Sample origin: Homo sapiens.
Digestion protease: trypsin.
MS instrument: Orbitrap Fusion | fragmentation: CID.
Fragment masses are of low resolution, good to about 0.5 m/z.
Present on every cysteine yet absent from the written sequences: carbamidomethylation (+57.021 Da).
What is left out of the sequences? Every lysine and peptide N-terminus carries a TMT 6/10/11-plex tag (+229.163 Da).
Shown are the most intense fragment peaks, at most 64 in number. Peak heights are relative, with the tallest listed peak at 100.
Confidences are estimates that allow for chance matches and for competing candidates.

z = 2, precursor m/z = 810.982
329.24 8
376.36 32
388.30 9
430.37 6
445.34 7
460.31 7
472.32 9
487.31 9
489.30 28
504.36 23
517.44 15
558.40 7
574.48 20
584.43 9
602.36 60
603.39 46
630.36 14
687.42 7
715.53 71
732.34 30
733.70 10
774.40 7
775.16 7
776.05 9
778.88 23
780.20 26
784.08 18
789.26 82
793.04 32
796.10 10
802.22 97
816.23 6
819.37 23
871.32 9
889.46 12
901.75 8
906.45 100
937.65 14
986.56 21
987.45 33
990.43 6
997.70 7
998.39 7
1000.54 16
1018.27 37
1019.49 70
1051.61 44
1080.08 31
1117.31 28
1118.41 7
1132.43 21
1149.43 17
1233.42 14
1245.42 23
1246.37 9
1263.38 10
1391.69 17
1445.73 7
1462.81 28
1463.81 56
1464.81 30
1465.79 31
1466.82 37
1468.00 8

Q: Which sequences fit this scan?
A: GTTLLSSEVQK
Estimated probability: 99%

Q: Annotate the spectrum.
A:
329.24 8 unknown
376.36 32 y1+
388.30 9 b2+
430.37 6 unknown
445.34 7 unknown
460.31 7 unknown
472.32 9 unknown
487.31 9 y2-NH3+
489.30 28 b3+
504.36 23 y2+
517.44 15 unknown
558.40 7 unknown
574.48 20 unknown
584.43 9 b4-H2O+
602.36 60 b4+
603.39 46 unknown
630.36 14 unknown
687.42 7 a5+
715.53 71 b5+
732.34 30 y4+
733.70 10 unknown
774.40 7 a6+
775.16 7 unknown
776.05 9 unknown
778.88 23 unknown
780.20 26 unknown
784.08 18 unknown
789.26 82 unknown
793.04 32 unknown
796.10 10 unknown
802.22 97 precursor-H2O++
816.23 6 unknown
819.37 23 y5+
871.32 9 b7-H2O+
889.46 12 b7+
901.75 8 unknown
906.45 100 y6+
937.65 14 unknown
986.56 21 unknown
987.45 33 unknown
990.43 6 a8+
997.70 7 unknown
998.39 7 unknown
1000.54 16 b8-H2O+
1018.27 37 b8+
1019.49 70 y7+
1051.61 44 unknown
1080.08 31 unknown
1117.31 28 b9+
1118.41 7 b9+ M+1
1132.43 21 y8+
1149.43 17 unknown
1233.42 14 y9+
1245.42 23 b10+
1246.37 9 b10+ M+1
1263.38 10 unknown
1391.69 17 unknown
1445.73 7 unknown
1462.81 28 unknown
1463.81 56 unknown
1464.81 30 unknown
1465.79 31 unknown
1466.82 37 unknown
1468.00 8 unknown

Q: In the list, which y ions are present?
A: y1, y2, y4, y5, y6, y7, y8 and y9.

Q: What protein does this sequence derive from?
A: Cytoplasmic dynein 2 heavy chain 1 (DYNC2H1, Q8NCM8), residues 4103 to 4113.

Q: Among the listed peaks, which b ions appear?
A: b2, b3, b4, b5, b7, b8, b9 and b10.

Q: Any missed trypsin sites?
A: None present.